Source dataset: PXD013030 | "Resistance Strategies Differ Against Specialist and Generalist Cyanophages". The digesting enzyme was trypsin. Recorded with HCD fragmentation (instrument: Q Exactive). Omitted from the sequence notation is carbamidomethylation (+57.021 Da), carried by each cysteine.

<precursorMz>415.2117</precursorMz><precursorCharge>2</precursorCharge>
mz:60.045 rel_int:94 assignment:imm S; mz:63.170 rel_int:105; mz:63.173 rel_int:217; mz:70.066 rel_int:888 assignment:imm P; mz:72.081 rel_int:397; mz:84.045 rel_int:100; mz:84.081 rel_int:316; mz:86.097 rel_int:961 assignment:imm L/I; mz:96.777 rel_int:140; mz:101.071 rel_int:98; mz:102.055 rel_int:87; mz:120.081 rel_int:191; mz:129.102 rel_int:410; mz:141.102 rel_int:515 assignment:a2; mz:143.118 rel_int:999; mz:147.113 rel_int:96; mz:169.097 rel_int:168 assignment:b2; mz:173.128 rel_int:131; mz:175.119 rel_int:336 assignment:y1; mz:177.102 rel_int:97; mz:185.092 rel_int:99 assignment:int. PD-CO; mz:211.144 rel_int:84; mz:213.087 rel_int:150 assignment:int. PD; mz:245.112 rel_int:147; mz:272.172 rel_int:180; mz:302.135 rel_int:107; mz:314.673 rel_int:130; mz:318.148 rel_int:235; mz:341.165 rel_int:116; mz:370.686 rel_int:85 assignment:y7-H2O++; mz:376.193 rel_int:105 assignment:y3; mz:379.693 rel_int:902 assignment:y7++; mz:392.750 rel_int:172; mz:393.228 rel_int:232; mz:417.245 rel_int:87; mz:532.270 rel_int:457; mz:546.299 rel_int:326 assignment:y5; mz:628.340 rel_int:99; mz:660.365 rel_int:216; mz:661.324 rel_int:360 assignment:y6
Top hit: APDGLNSR
Est. probability: 0.99
Modified residues: none
Matched intensity: 47%
Cleavages seen: 5 of 7
Order taken from the database: G4-L5, N6-S7